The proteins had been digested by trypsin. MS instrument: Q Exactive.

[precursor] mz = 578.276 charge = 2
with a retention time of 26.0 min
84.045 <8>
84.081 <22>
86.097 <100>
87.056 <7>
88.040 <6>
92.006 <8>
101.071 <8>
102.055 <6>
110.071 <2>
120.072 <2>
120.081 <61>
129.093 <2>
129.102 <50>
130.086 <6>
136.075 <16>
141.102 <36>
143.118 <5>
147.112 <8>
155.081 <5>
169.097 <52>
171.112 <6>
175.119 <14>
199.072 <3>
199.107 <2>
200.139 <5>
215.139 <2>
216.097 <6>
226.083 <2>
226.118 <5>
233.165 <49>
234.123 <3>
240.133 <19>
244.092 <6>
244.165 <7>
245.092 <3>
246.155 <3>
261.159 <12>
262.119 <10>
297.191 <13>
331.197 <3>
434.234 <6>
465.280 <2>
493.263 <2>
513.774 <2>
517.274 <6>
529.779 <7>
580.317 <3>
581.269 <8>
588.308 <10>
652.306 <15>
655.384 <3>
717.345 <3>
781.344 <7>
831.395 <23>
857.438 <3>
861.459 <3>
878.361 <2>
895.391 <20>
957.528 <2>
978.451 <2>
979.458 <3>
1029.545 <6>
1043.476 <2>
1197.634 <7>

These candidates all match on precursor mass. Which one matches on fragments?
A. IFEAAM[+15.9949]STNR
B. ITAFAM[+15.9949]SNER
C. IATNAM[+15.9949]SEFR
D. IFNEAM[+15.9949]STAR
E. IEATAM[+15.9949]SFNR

D: IFNEAM[+15.9949]STAR.

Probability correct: 99%
Peaks accounted for:
m/z 175.119: y1 +R
m/z 246.155: y2 +A
m/z 434.234: y4 +ST
m/z 581.269: y5 +M[+15.9949]
m/z 652.306: y6 +A
m/z 781.344: y7 +E
m/z 895.391: y8 +N
m/z 261.159: b2 +IF
m/z 517.274: y5-CH4SO
m/z 588.308: y6-CH4SO
m/z 717.345: y7-CH4SO
m/z 831.395: y8-CH4SO
m/z 878.361: y8-NH3
m/z 233.165: a2
m/z 216.097: internal NE-CO
m/z 226.083: internal NE-H2O
m/z 234.123: internal FN-CO
m/z 244.092: internal NE
m/z 262.119: internal FN
m/z 84.045: E-H2O immonium
m/z 86.097: L/I immonium
m/z 87.056: N immonium
m/z 102.055: E immonium
m/z 120.081: F immonium